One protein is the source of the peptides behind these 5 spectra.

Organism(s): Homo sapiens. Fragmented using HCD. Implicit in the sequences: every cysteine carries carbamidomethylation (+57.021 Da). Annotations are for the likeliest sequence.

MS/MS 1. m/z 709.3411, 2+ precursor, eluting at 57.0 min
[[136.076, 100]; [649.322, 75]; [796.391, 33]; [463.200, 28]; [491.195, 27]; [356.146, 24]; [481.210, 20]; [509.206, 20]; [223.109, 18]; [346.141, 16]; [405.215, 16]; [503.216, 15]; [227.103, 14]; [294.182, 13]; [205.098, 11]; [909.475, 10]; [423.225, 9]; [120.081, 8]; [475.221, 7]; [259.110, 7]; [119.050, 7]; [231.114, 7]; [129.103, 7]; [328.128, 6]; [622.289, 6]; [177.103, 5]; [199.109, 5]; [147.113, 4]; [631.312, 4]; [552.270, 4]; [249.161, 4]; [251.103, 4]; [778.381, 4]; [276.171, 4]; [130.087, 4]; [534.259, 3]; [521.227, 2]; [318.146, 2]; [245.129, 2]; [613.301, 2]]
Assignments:
y1	147.11
y2	294.18
y3	423.23
y4	552.27
y5	649.32
y6	796.39
y7	909.48
b2	259.11
b3	346.14
b4	509.21
b5	622.29
y1-H2O	129.10
y1-NH3	130.09
y2-H2O	276.17
y3-H2O	405.22
y4-H2O	534.26
y5-H2O	631.31
y6-H2O	778.38
b3-H2O	328.13
b4-H2O	491.20
a2	231.11
a3	318.15
a4	481.21
PE-CO internal	199.11
SY-CO internal	223.11
PE internal	227.10
FP internal	245.13
SY internal	251.10
PEE internal	356.15
FPEE internal	503.22
imm F	120.08
imm Y	136.08
Match: [Gln->pyro-Glu]-QFSYLFPEEFK, 99%

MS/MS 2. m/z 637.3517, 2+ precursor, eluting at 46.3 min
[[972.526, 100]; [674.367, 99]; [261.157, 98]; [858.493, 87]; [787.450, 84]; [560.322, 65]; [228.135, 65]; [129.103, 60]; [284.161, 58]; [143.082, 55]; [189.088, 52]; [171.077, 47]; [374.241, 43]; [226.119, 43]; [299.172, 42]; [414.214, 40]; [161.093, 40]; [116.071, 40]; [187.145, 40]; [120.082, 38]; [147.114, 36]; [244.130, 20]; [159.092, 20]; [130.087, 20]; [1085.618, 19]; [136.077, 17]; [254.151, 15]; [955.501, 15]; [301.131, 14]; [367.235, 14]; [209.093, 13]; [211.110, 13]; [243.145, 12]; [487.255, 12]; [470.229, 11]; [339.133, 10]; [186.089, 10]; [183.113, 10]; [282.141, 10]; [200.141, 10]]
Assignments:
y1	147.11
y2	261.16
y3	374.24
y4	560.32
y5	674.37
y6	787.45
y7	858.49
y8	972.53
y9	1085.62
b2	189.09
b5	487.26
y1-H2O	129.10
y1-NH3	130.09
y2-H2O	243.15
y2-NH3	244.13
y8-NH3	955.50
b2-H2O	171.08
b3-H2O	284.16
b5-NH3	470.23
a2	161.09
NA internal	186.09
LN-CO internal	200.14
LN internal	228.14
LNA internal	299.17
NW internal	301.13
LNW internal	414.21
imm W	159.09
Match: STLNALNWLNK, 99%

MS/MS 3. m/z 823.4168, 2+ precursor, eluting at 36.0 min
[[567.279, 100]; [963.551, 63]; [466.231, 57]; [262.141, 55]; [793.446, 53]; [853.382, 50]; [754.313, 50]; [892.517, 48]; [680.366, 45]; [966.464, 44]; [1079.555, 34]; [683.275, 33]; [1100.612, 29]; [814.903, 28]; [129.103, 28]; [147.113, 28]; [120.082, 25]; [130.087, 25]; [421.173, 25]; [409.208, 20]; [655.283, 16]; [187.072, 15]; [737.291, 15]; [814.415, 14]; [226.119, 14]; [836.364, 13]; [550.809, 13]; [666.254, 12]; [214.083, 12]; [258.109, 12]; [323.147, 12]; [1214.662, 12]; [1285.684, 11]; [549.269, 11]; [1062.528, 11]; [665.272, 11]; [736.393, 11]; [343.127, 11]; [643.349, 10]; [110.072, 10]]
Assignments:
y1	147.11
y2	262.14
y3	409.21
y4	466.23
y5	567.28
y6	680.37
y7	793.45
y8	892.52
y9	963.55
y10	1100.61
y10++	550.81
y11	1214.66
y12	1285.68
y12++	643.35
b7	683.28
b8	754.31
b9	853.38
b10	966.46
b11	1079.56
y1-H2O	129.10
y1-NH3	130.09
y5-H2O	549.27
b3-H2O	214.08
b4-H2O	343.13
b7-H2O	665.27
b7-NH3	666.25
b8-NH3	737.29
b9-NH3	836.36
b11-NH3	1062.53
a7	655.28
precursor-H2O++	814.42
precursor-NH3++	814.90
GE internal	187.07
GEA internal	258.11
ANH internal	323.15
TGFD internal	421.17
imm H	110.07
imm F	120.08
Match: SSGEANHAVLITGFDK, 99%

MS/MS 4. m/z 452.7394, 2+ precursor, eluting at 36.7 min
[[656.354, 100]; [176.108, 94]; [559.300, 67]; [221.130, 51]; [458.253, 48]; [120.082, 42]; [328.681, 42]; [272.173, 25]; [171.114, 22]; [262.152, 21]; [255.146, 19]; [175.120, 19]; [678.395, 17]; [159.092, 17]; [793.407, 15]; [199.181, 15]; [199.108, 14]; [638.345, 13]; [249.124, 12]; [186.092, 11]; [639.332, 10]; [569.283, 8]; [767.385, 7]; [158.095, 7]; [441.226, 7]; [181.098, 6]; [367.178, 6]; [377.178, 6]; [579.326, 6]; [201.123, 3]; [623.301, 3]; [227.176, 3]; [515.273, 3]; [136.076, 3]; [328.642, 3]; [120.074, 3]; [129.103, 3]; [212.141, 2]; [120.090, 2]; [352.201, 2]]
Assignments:
y1	175.12
y2	272.17
y3	458.25
y4	559.30
y5	656.35
y5++	328.68
b2	249.12
y1-NH3	158.10
y2-NH3	255.15
y3-NH3	441.23
y5-H2O	638.35
y5-NH3	639.33
a2	221.13
TP-CO internal	171.11
TP-H2O internal	181.10
TP internal	199.11
imm F	120.08
imm W	159.09
Match: FTPTWPR, 99%

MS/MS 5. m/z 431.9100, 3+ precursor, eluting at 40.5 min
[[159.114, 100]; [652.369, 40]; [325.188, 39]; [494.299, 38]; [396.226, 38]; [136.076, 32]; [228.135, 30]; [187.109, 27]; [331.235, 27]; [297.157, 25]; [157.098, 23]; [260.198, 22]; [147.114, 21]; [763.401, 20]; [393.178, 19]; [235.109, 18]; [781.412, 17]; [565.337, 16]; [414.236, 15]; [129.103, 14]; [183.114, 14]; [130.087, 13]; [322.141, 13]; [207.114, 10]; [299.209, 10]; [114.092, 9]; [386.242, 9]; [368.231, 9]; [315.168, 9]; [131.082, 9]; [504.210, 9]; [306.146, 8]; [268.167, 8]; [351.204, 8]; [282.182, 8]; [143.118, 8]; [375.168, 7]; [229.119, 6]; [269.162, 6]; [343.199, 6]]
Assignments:
y1	147.11
y2	260.20
y3	331.24
y4	494.30
y5	565.34
y6	652.37
y7	781.41
b2	187.11
b4	343.20
b5	414.24
y1-H2O	129.10
y1-NH3	130.09
y7-H2O	763.40
b3-H2O	268.17
b4-H2O	325.19
b5-H2O	396.23
a2	159.11
a5	386.24
VG internal	157.10
AY-CO internal	207.11
VGA internal	228.14
VE internal	229.12
AY internal	235.11
AYA internal	306.15
SAY internal	322.14
SAYA internal	393.18
imm Y	136.08
Match: SVVGAVESAYAIK, 99%

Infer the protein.
Cathepsin O (CTSO, P43234).

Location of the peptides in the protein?
FTPTWPR (29-35), QFSYLFPEEFK (71-81), SVVGAVESAYAIK (136-148), STLNALNWLNK (174-184), SSGEANHAVLITGFDK (263-278).

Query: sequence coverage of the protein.
covered=58; length=321 residues; coverage=18%